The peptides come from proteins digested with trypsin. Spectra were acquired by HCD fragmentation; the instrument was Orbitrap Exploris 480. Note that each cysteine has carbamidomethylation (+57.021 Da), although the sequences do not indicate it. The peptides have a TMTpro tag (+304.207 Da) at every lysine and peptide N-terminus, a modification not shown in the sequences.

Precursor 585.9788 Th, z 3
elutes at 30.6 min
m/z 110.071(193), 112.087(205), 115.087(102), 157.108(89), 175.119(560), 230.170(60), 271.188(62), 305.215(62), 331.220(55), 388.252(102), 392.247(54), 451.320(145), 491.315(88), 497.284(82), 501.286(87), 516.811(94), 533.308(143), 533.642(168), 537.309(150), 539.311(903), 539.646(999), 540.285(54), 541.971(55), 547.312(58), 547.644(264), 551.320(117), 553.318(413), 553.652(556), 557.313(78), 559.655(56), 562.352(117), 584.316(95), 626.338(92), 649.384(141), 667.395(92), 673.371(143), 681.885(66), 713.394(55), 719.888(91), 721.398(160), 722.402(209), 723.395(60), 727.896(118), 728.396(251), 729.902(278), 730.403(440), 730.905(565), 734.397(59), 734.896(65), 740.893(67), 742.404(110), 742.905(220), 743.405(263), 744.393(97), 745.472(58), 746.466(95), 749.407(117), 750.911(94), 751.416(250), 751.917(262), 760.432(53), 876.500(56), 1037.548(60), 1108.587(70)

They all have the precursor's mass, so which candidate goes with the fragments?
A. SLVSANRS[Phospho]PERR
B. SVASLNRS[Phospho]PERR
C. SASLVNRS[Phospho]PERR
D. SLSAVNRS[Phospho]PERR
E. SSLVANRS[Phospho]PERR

Answer: B

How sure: 99%
What each peak is: {"112.087": "imm R-NH3", "157.108": "y1-H2O", "175.119": "y1", "305.215": "intact tag", "331.220": "y2", "392.247": "b1", "491.315": "b2", "516.811": "b7++", "540.285": "y4-NH3", "551.320": "b8-H3PO4++", "553.318": "prec-H3PO4+++", "553.652": "prec-H3PO4+++ iso1", "557.313": "y4", "562.352": "b3", "584.316": "y10-H3PO4++", "626.338": "y5-H3PO4", "649.384": "b4"}